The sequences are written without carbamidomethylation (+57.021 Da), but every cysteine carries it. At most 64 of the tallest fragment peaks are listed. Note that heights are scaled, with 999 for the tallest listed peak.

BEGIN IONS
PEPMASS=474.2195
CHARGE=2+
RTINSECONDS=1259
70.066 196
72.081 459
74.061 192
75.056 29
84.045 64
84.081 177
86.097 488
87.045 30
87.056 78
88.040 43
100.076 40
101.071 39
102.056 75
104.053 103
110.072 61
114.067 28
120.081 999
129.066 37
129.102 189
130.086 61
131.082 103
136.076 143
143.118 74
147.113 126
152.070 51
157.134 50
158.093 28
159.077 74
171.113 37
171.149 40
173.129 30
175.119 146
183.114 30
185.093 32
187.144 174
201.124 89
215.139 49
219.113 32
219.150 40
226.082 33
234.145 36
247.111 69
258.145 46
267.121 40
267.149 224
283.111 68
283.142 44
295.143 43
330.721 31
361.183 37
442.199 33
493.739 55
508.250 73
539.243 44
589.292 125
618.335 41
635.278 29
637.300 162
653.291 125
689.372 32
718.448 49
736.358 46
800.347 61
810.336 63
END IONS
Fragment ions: 147.113: y1 +K, 539.243: y5, 653.291: y6 +N, 800.347: y7 +F, 295.143: b2 +FF, 129.102: y1-H2O, 130.086: y1-NH3, 589.292: y6-CH4SO, 635.278: y6-H2O, 736.358: y7-CH4SO, 267.149: a2, 74.061: immonium T, 84.081: immonium K-NH3, 87.056: immonium N, 104.053: immonium M, 120.081: immonium F
Proposed sequence: FFNTSGM(+15.99)K
Confidence: 99%
Modifications: oxidation on M7; Molecular formula: C42H62N10O13S; Error: +2.7 ppm; Backbone bonds with an ion: 4 of 7; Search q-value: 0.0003; Source protein: Transcriptional regulator, Spx/MgsR family (ANACAC_01156, B0MC65); Position in protein: 55-62; Species: Anaerostipes caccae; Residues the ladder does not order: T4-M7

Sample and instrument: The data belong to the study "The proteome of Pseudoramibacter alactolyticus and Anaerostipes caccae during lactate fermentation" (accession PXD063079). The study's record names Anaerostipes caccae and Pseudoramibacter alactolyticus. The sample was digested using trypsin. Instrument: Q Exactive; fragmentation: HCD.